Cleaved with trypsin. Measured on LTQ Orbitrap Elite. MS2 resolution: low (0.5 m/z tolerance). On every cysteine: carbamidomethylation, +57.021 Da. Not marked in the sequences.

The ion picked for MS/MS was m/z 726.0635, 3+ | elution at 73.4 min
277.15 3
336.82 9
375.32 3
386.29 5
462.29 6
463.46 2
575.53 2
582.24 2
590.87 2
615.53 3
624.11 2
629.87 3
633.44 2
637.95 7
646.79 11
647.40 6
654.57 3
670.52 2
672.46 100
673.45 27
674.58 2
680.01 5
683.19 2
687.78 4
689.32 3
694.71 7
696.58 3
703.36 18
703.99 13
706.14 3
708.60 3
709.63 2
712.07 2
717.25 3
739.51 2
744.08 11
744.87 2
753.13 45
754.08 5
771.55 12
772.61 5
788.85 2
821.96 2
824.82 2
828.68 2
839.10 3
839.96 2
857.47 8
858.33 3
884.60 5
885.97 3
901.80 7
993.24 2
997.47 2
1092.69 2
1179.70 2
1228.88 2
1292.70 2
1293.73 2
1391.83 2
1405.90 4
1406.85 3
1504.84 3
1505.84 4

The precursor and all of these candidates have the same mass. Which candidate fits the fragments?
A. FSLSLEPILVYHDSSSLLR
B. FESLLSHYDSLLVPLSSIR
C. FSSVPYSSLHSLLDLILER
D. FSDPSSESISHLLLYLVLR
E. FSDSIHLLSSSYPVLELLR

Candidate B.

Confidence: fairly confident, 90%
Ions assigned: 277.15 [b2]; 336.82 [y6++]; 375.32 [y3]; 386.29 [y7++]; 462.29 [y4]; 463.46 [y4 isotope]; 637.95 [b11-H2O++]; 646.79 [b11++]; 672.46 [y6]; 673.45 [y6 isotope]; 703.36 [b12++]; 744.08 [b13-H2O++]; 753.13 [b13++]; 771.55 [y7]; 772.61 [y7 isotope]; 857.47 [b15++]; 884.60 [y8]; 901.80 [b16++]; 1292.70 [b11]; 1293.73 [b11 isotope]; 1504.84 [b13]; 1505.84 [b13 isotope]